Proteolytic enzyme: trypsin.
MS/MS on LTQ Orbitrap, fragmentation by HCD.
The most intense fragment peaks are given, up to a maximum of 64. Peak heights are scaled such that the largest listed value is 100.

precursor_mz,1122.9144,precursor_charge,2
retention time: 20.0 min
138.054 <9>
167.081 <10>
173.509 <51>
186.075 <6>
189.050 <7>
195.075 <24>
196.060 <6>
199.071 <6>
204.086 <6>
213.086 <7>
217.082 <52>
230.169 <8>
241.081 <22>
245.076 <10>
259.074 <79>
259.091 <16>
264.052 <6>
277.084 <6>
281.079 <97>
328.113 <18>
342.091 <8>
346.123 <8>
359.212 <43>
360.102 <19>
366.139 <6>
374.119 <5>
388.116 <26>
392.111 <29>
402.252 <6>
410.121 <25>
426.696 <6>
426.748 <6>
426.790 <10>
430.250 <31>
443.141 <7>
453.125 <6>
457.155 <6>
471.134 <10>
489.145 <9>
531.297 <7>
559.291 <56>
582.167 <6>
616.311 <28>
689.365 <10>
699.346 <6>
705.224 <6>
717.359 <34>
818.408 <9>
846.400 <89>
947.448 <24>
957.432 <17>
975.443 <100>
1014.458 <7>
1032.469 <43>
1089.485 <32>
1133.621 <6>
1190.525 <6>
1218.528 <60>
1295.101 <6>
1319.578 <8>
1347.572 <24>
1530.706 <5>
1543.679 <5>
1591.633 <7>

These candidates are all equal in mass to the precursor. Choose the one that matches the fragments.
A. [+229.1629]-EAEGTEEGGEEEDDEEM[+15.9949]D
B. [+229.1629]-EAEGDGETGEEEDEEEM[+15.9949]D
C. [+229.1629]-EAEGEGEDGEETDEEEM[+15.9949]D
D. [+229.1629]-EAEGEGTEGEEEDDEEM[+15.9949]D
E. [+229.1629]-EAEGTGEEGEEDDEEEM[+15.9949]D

The peptide is [+229.1629]-EAEGTEEGGEEEDDEEM[+15.9949]D (A). The number of matched b and y ions is 14 for A, 6 for B, 6 for C, 11 for D and 11 for E.

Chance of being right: 99%
Peaks accounted for:
ion	m/z
y2-64	217.082
tag ion	230.169
internal EE-18	241.081
internal ED	245.076
internal EM[+15.9949]-18	259.074
internal EE	259.091
internal EM[+15.9949]	277.084
y2	281.079
internal EDD-18	342.091
y3-64	346.123
b1	359.212
internal EDD	360.102
internal EED	374.119
y3-18	392.111
a2	402.252
y3	410.121
b2	430.250
internal EEDD	489.145
a3	531.297
b3	559.291
b4	616.311
a5	689.365
b5-18	699.346
b5	717.359
a6	818.408
b6	846.400
a7	947.448
b7-18	957.432
b7	975.443
b8-18	1014.458
b8	1032.469
b9	1089.485
a10	1190.525
b10	1218.528
a11	1319.578
b11	1347.572
b13	1591.633